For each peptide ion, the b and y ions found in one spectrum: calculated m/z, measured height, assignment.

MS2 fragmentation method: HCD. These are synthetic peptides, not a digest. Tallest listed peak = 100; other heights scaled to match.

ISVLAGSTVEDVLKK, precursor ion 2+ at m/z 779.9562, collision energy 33
147.1128 = 17 "y(1)"
201.1234 = 37 "b(2)"
275.2078 = 21 "y(2)"
300.1918 = 64 "b(3)"
388.2918 = 19 "y(3)"
413.2758 = 12 "b(4)"
484.3130 = 2 "b(5)"
487.3603 = 17 "y(4)"
509.7926 = 4 "y(9)^2"
538.3033 = 6 "y(10)^2"
541.3344 = 2 "b(6)"
573.8219 = 14 "y(11)^2"
602.3872 = 14 "y(5)"
630.3639 = 17 "y(12)^2"
679.8981 = 6 "y(13)^2"
731.4298 = 15 "y(6)"
830.4982 = 12 "y(7)"
931.5459 = 19 "y(8)"
1018.5779 = 22 "y(9)"
1072.5521 = 2 "b(11)"
1075.5994 = 100 "y(10)"
1146.6365 = 95 "y(11)"
1259.7206 = 36 "y(12)"
1358.7889 = 5 "y(13)"
1445.8210 = 4 "y(14)"

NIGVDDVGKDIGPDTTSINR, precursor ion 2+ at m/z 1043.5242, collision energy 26
175.1190 = 13 "y(1)"
228.1343 = 16 "b(2)"
285.1557 = 14 "b(3)"
289.1619 = 13 "y(2)"
384.2242 = 10 "b(4)"
489.2780 = 8 "y(4)"
499.2511 = 9 "b(5)"
590.3256 = 4 "y(5)"
614.2780 = 35 "b(6)"
691.3734 = 58 "y(6)"
713.3464 = 24 "b(7)"
736.8888 = 23 "y(14)^2"
770.3679 = 4 "b(8)"
794.4023 = 36 "y(15)^2"
851.9158 = 26 "y(16)^2"
898.4629 = 16 "b(9)"
899.4469 = 3 "b(18)^2"
901.4500 = 5 "y(17)^2"
903.4531 = 25 "y(8)"
929.9607 = 100 "y(18)^2"
960.4745 = 97 "y(9)"
986.5027 = 19 "y(19)^2"
1013.4898 = 50 "b(10)"
1073.5586 = 61 "y(10)"
1126.5739 = 47 "b(11)"
1183.5953 = 10 "b(12)"
1188.5854 = 42 "y(11)"
1316.6804 = 12 "y(12)"
1373.7019 = 48 "y(13)"
1395.6750 = 32 "b(14)"
1472.7704 = 26 "y(14)"
1587.7972 = 5 "y(15)"
1702.8242 = 4 "y(16)"

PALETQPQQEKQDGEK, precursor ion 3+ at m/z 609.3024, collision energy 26
147.1128 = 5 "y(1)"
169.0972 = 35 "b(2)"
282.1812 = 10 "b(3)"
333.1768 = 12 "y(3)"
352.6823 = 3 "y(6)^2"
411.2238 = 11 "b(4)"
448.2038 = 2 "y(4)"
512.2715 = 4 "b(5)"
576.2624 = 4 "y(5)"
593.7886 = 37 "y(10)^2"
640.3301 = 11 "b(6)"
657.8179 = 4 "y(11)^2"
704.3574 = 3 "y(6)"
708.3417 = 32 "y(12)^2"
747.3652 = 10 "b(13)^2"
772.8630 = 38 "y(13)^2"
829.4050 = 100 "y(14)^2"
833.4000 = 5 "y(7)"
840.3972 = 2 "b(15)^2"
864.9236 = 57 "y(15)^2"
865.4414 = 41 "b(8)"
961.4585 = 6 "y(8)"
1186.5698 = 13 "y(10)"